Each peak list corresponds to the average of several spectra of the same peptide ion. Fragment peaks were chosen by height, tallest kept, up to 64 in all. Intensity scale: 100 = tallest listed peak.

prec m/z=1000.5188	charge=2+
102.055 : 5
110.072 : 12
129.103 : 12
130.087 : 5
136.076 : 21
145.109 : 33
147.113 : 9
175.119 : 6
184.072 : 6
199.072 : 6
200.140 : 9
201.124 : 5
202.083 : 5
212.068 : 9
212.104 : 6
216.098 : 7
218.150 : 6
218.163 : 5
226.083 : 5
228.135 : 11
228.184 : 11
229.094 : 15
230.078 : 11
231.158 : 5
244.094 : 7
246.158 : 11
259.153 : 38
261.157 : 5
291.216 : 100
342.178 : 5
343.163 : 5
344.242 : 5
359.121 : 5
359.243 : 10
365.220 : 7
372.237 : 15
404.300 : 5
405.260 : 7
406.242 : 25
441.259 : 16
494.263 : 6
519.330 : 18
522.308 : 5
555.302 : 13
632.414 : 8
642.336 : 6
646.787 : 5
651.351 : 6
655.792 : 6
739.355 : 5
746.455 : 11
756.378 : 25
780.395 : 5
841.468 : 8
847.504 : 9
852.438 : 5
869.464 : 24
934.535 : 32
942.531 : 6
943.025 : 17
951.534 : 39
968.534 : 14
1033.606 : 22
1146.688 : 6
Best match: [iTRAQ4plex]-NIS[Phospho]NSNIVSTNLLDK[iTRAQ4plex]
Confidence in the match: 85%
Runners-up: [iTRAQ4plex]-NISNS[Phospho]NIVSTNLLDK[iTRAQ4plex] (10%)
The doubt is over which residue is modified.
Modifications: an iTRAQ 4-plex tag on the N-terminus, phosphorylation on S3 and an iTRAQ 4-plex tag on K15 | Order not shown by the fragments: S3-N6
Assigned peaks for the leading candidate:
* 145.109 = whole tag
* 184.072 = internal NS-H2O
* 200.140 = internal NI-CO
* 202.083 = internal NS
* 216.098 = internal TN
* 228.135 = internal NI
* 231.158 = a1
* 259.153 = b1
* 291.216 = y1
* 344.242 = a2
* 372.237 = b2
* 406.242 = y2
* 441.259 = b3-H3PO4
* 519.330 = y3
* 555.302 = b4-H3PO4
* 632.414 = y4
* 642.336 = b5-H3PO4
* 746.455 = y5
* 756.378 = b6-H3PO4
* 847.504 = y6
* 869.464 = b7-H3PO4
* 934.535 = y7
* 951.534 = p-H3PO4^2
* 968.534 = b8-H3PO4
* 1033.606 = y8
* 1146.688 = y9

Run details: Sample origin: Plasmodium falciparum. The method of fragmentation was HCD.